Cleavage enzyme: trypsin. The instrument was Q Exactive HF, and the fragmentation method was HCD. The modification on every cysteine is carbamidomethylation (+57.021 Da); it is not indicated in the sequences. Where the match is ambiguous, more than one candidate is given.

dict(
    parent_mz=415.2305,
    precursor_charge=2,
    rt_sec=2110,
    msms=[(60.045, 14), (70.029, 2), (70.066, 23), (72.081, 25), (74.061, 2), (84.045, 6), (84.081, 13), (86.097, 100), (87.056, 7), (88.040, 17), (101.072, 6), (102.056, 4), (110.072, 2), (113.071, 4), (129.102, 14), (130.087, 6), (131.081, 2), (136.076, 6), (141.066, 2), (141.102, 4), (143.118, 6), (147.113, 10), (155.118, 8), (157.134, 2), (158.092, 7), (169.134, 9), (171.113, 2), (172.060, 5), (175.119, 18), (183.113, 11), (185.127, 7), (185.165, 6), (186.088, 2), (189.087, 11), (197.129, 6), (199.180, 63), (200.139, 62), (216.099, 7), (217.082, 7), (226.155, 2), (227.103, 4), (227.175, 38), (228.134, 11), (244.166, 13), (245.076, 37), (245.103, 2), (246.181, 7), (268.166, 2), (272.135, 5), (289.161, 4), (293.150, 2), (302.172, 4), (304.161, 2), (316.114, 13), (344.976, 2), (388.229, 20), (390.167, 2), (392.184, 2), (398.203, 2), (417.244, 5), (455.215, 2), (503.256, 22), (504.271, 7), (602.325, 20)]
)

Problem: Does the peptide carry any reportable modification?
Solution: No reportable modification.

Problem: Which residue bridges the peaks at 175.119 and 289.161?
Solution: A gap of 114.042 fits asparagine (N), residue mass 114.043.

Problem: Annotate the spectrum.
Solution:
  175.119 y1 +R
  289.161 y2 +N
  388.229 y3 +V
  503.256 y4 +D
  602.325 y5 +V
  228.134 b2 +NL
  158.092 y1-17
  272.135 y2-17
  293.150 y5-17(2+)
  87.056 a1
  200.139 a2
  72.081 imm(V)
  86.097 imm(L/I)
  88.040 imm(D)

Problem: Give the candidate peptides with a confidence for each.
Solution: NLVDVNR
Confidence: secure

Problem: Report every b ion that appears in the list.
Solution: b2.

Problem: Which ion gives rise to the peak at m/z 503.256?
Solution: Peak at m/z 503.256, assigned y4: the last 4 residues (DVNR), charge 1+.

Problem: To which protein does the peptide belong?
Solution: LD05679p (Lipt1, Q8SX78), residues 239 to 245.

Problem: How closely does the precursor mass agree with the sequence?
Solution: Since the calculated m/z is 415.2300, the error works out to +1.3 ppm.